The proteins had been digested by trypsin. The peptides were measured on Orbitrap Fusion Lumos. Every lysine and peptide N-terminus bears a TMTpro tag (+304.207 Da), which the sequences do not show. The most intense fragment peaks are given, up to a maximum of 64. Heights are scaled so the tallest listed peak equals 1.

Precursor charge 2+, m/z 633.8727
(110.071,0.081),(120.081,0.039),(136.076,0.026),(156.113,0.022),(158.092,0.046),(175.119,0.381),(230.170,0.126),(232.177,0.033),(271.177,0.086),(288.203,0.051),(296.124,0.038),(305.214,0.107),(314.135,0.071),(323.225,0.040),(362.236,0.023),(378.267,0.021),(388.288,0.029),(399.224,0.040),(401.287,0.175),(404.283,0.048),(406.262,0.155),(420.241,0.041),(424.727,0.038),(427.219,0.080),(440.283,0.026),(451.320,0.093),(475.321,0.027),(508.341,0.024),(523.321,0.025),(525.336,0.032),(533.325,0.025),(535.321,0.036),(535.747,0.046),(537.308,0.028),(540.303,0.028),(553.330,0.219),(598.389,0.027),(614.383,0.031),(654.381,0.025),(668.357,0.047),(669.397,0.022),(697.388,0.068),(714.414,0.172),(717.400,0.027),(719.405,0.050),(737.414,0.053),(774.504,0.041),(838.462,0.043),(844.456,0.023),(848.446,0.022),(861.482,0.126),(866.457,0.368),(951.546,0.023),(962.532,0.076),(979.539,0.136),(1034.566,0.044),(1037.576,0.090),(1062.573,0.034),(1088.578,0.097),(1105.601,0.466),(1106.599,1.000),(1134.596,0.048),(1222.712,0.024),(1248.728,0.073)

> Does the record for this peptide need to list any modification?
No, nothing to report.

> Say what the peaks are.
120.081  imm F
158.092  y1-NH3
175.119  y1
271.177  y2-NH3
288.203  y2
296.124  internal PSE-H2O
305.214  tag ion
314.135  internal PSE
378.267  a1
401.287  y3
406.262  b1
427.219  internal PSEI
525.336  a2
535.321  b2-H2O
540.303  internal PSEIL
553.330  b2
697.388  y6-NH3
714.414  y6
719.405  b4-H2O
737.414  b4
838.462  a5
844.456  y7-NH3
848.446  b5-H2O
861.482  y7
866.457  b5
951.546  a6
979.539  b6

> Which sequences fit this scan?
TFPSEILR
Confidence: near certain

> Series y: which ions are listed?
y1, y2, y3, y6 and y7.

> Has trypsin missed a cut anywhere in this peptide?
Missed cleavages: none.